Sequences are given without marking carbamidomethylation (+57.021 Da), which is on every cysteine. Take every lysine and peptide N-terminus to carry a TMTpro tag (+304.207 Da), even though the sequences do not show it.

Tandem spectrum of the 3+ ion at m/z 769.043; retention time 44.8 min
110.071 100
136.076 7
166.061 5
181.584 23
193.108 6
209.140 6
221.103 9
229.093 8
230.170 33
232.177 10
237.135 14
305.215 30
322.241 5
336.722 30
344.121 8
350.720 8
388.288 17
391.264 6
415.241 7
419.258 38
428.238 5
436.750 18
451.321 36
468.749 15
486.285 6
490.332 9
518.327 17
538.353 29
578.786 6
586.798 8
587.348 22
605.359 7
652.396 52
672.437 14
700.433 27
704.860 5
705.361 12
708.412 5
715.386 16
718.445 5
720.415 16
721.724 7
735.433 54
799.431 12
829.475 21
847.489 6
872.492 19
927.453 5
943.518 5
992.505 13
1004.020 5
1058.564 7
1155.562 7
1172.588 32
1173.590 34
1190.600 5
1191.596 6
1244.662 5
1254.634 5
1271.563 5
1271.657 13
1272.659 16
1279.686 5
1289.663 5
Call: NVS[+79.9663]IENNDVHM[+15.9949]NSK
Match confidence: very strong
Close rivals: n/a
Formula: C80[13C]14H156N23[15N]4O35PS | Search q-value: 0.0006 | Source protein: 18S rRNA aminocarboxypropyltransferase (PF3D7_1220500, Q8I5K8) | Residues: 48-61 | Taxon: Plasmodium falciparum | Neutral mass: 2304.107 Da | Order taken from the database: S3-E5, N6-V9
Assigned peaks: {"110.07": "H immonium", "209.14": "int VH-CO", "229.09": "int NN", "237.14": "int VH", "305.22": "intact tag", "344.12": "int NND", "391.26": "a1", "419.26": "b1", "436.75": "y5-CH4SO^2", "451.32": "y1", "468.75": "y5^2", "490.33": "a2", "518.33": "b2", "538.35": "y2", "587.35": "b3-H3PO4", "652.40": "y3", "700.43": "b4-H3PO4", "704.86": "b10-H3PO4^2", "735.43": "y4-CH4SO", "799.43": "y4", "829.48": "b5-H3PO4", "872.49": "y5-CH4SO", "927.45": "b5", "943.52": "b6-H3PO4", "1172.59": "b8-H3PO4", "1173.59": "b8-H3PO4+i", "1271.66": "b9-H3PO4", "1272.66": "b9-H3PO4+i"}

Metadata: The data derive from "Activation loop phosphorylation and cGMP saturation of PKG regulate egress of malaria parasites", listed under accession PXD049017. organism=Plasmodium falciparum 3D7. Proteins were digested with trypsin. The measurements used Orbitrap Eclipse as the mass spectrometer and HCD for fragmentation.